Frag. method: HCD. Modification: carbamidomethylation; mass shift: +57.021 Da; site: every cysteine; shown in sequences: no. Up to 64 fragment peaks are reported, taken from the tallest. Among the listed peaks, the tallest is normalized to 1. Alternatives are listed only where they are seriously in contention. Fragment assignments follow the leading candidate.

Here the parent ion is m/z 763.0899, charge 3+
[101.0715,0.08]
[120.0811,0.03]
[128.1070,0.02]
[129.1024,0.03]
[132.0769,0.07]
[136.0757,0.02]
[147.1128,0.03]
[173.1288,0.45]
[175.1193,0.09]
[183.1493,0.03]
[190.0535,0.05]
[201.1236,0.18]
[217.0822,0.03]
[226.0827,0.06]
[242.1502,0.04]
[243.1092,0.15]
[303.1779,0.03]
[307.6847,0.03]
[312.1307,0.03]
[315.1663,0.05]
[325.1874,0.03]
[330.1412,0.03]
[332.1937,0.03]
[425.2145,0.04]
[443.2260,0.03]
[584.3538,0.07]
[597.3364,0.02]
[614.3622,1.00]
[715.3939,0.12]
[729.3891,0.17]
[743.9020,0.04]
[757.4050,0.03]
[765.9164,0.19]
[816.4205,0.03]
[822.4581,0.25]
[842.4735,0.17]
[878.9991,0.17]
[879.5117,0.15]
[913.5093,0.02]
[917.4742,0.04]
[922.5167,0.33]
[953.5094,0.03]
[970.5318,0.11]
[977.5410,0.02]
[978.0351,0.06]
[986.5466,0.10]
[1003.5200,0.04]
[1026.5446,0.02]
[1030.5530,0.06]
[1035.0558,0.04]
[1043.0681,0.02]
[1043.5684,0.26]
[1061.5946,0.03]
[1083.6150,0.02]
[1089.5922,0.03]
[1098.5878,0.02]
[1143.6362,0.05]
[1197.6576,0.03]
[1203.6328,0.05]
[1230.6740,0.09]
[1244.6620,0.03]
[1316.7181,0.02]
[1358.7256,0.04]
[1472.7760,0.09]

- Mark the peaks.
  175.1193 y1
303.1779 y2
614.3622 y5
307.6847 y5 2+
729.3891 y6
842.4735 y7
970.5318 y8
1083.6150 y9
879.5117 y15 2+
201.1236 b2
315.1663 b3
443.2260 b4
597.3364 y5-NH3
953.5094 y8-NH3
425.2145 b4-H2O
173.1288 a2
242.1502 internal LQ
243.1092 internal NQ
312.1307 internal NQS-H2O
330.1412 internal NQS
101.0715 Imm-Q

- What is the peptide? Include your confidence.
  1. TVNQSLLTPLHLQIDPTIQR 0.90

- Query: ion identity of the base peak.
  The peak at m/z 614.3622 comes from y5, that is, the last 5 residues (PTIQR), charge 1+.

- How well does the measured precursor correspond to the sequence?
  By calculation the m/z is 763.0971, which means an error of -9.5 ppm.

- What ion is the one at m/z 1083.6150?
  It is y9 at m/z 1083.6150: the last 9 residues (LQIDPTIQR), charge 1+.

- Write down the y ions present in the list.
  y1, y2, y5, y6, y7, y8, y9 and y15.